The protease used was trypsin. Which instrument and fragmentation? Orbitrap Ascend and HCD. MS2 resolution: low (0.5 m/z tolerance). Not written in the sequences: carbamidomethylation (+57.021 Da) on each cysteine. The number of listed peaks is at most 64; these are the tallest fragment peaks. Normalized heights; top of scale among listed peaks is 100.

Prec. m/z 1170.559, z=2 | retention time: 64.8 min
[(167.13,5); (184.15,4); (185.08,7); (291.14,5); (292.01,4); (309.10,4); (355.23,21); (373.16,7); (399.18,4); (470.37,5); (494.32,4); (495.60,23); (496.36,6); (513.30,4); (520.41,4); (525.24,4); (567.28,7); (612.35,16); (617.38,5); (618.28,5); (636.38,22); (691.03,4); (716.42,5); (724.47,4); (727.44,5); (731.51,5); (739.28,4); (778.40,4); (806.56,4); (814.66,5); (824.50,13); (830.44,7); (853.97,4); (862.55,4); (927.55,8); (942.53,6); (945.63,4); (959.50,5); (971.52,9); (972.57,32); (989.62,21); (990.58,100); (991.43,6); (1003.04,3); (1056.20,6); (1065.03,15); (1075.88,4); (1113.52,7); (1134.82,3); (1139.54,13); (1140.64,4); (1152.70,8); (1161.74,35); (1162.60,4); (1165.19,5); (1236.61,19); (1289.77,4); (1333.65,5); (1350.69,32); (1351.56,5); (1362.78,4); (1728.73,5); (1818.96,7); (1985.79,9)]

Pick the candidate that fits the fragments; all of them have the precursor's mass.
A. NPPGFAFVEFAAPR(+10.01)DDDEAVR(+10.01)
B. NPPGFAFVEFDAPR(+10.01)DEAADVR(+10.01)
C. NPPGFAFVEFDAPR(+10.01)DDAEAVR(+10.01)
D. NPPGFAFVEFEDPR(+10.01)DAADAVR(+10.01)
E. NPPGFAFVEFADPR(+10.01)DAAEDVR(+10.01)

NPPGFAFVEFEDPR(+10.01)DAADAVR(+10.01), choice D. The number of matched b and y ions is 12 for A, 14 for B, 13 for C, 18 for D and 13 for E.

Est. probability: 99%
Peaks accounted for: 167.13 -> y1-18, 184.15 -> a2, 185.08 -> y1, 291.14 -> b3-18, 309.10 -> b3, 355.23 -> y3, 470.37 -> y4, 513.30 -> b5, 567.28 -> b6-17, 612.35 -> y6, 727.44 -> y7, 731.51 -> b7, 830.44 -> b8, 942.53 -> b9-17, 959.50 -> b9, 972.57 -> y9-18, 990.58 -> y9, 991.43 -> y9 M+1, 1065.03 -> y19(2+), 1113.52 -> y20(2+), 1161.74 -> p-18(2+), 1333.65 -> b12-17, 1350.69 -> b12, 1351.56 -> b12 M+1, 1728.73 -> b15, 1985.79 -> b18